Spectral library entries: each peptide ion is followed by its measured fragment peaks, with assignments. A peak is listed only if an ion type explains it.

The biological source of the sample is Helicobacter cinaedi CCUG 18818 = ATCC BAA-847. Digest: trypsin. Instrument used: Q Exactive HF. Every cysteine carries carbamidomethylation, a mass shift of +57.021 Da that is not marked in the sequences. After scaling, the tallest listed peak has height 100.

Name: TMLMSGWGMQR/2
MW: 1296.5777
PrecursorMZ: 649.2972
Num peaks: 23
101.07 6 imm. Q
104.05 4 imm. M
159.09 4 imm. W
175.12 14 y1
205.10 80 a2
217.14 16 int ML-CO
233.10 76 b2
245.13 8 int ML
286.15 7 y2-NH3
303.18 4 y2
346.18 22 b3
474.21 4 y4-NH3
491.24 18 y4
677.32 9 y5
734.34 39 y6
803.37 4 y7-H2O
804.34 4 y7-NH3
821.37 100 y7
934.39 4 y8-H2O
935.39 5 y8-NH3
952.41 82 y8
1047.48 3 y9-H2O
1065.50 65 y9
Certainty: high, 99%

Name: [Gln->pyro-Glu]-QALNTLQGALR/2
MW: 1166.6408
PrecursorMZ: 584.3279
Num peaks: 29
155.08 6 a2
175.12 22 y1
198.09 9 int NT-H2O
216.10 20 int NT
228.13 18 int LN
242.15 6 int LQ
268.17 8 a3
288.20 16 y2
296.16 12 b3
311.17 6 int LNT-H2O
329.18 7 int LNT
341.23 25 y3-H2O
359.24 5 y3
382.21 5 a4
399.23 6 y4-NH3
410.21 6 b4
416.26 77 y4
427.75 7 y8-H2O²⁺
493.24 58 b5-H2O
511.25 29 b5
527.30 24 y5-NH3
544.32 100 y5
624.34 7 b6
657.41 71 y6
740.44 6 y7-H2O
758.45 50 y7
854.48 8 y8-H2O
855.47 19 y8-NH3
872.50 24 y8
Certainty: high, 99%

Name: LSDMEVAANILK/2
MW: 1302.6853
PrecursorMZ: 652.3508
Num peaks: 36
104.05 29 imm. M
129.10 45 y1-H2O
130.09 19 y1-NH3
147.11 32 y1
173.13 67 a2
175.07 11 int SD-CO
183.11 18 b2-H2O
201.12 40 b2
203.07 20 int SD
219.08 33 int DM-CO
228.13 7 int NI
233.10 10 int ME-CO
242.19 8 y2-H2O
247.08 17 int DM
257.12 26 int AAN
260.20 35 y2
261.09 30 int ME
298.14 58 b3-H2O
299.17 15 int ANI
316.15 91 b3
334.11 11 int SDM
356.19 13 int VAAN
360.16 13 int MEV
370.21 32 int AANI
371.19 16 int EVAA
373.28 13 y3
376.12 26 int DME
463.15 19 int SDME
487.32 34 y4
558.36 42 y5
629.40 100 y6
728.47 87 y7
857.51 70 y8
988.55 29 y9
1103.57 44 y10
1190.61 40 y11
Certainty: high, 99%

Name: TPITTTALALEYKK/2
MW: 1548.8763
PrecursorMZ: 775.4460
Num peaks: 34
129.10 58 y1-H2O
130.09 11 y1-NH3
136.08 32 imm. Y
147.11 18 y1
171.11 49 a2
183.15 34 int PI-CO
187.14 6 int IT-CO
199.11 53 b2
211.14 17 int PI
215.14 9 int IT
275.21 14 y2
292.17 18 int YK
294.18 21 b3-H2O
312.19 46 b3
395.23 18 b4-H2O
413.24 24 b4
438.27 27 y3
477.23 6 int ALEY
496.28 15 b5-H2O
514.29 9 b5
549.31 8 y4-H2O
567.31 23 y4
668.37 7 b7-H2O
680.40 18 y5
724.93 14 y13²⁺
751.44 27 y6
766.43 11 precursor-H2O²⁺
852.49 6 b9-H2O
864.52 22 y7
935.56 28 y8
1036.60 45 y9
1137.65 54 y10
1238.70 100 y11
1351.78 32 y12
Certainty: high, 99%

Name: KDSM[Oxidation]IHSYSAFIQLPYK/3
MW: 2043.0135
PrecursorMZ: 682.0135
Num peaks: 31
101.07 8 imm. Q
110.07 36 imm. H
120.08 26 imm. F
129.10 45 y1-H2O
130.09 13 y1-NH3
136.08 27 imm. Y
147.11 24 y1
306.15 7 int SAF
310.18 20 y2
356.16 9 b6-NH3²⁺
364.67 18 b6²⁺
389.22 16 y3-H2O
399.18 13 b7-H2O²⁺
399.68 12 b7-NH3²⁺
407.23 100 y3
520.31 25 y4
524.23 12 b9-H2O²⁺
533.24 7 b9²⁺
559.75 12 b10-H2O²⁺
568.75 13 b10²⁺
631.35 10 y5-NH3
642.29 16 b11²⁺
648.37 14 y5
664.34 9 b6-CH4SO
728.34 7 b6
761.46 16 y6
908.53 17 y7
979.56 11 y8
1066.60 19 y9
1229.67 7 y10
1316.69 10 y11
Certainty: high, 99%